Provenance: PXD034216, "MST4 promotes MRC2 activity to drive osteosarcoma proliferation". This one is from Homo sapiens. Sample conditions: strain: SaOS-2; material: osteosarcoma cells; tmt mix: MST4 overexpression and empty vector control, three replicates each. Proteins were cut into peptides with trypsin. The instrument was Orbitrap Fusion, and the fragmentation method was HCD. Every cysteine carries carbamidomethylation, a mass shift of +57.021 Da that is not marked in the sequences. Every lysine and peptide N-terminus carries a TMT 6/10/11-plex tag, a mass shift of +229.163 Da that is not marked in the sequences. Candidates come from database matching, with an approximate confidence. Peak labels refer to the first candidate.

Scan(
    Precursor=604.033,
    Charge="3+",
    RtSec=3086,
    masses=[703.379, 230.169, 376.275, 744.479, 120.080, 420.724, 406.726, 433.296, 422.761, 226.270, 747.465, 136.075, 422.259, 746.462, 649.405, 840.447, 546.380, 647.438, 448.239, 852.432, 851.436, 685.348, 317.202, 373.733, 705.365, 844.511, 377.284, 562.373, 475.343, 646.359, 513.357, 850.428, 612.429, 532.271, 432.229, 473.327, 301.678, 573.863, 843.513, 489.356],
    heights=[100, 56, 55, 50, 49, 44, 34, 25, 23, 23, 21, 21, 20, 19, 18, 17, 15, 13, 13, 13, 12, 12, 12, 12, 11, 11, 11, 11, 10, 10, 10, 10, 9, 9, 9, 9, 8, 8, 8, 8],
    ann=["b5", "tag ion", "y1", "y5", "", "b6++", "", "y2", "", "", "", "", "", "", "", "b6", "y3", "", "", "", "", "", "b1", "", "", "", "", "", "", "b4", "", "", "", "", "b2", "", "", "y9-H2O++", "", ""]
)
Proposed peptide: SDTLGHILPTLGK - 99%
PTMs: only the fixed ones | Elemental formula: C76[13C]8H142N18[15N]2O23 | Intensity explained: 48% | Backbone bonds with an ion: 9 of 12 | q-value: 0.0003 | Protein match: Phosphatidate phosphatase LPIN1 (LPIN1, Q14693) | Position in protein: 686-698 | Taxon: Homo sapiens | Stretches of unproven order: T3-L4, P9-T10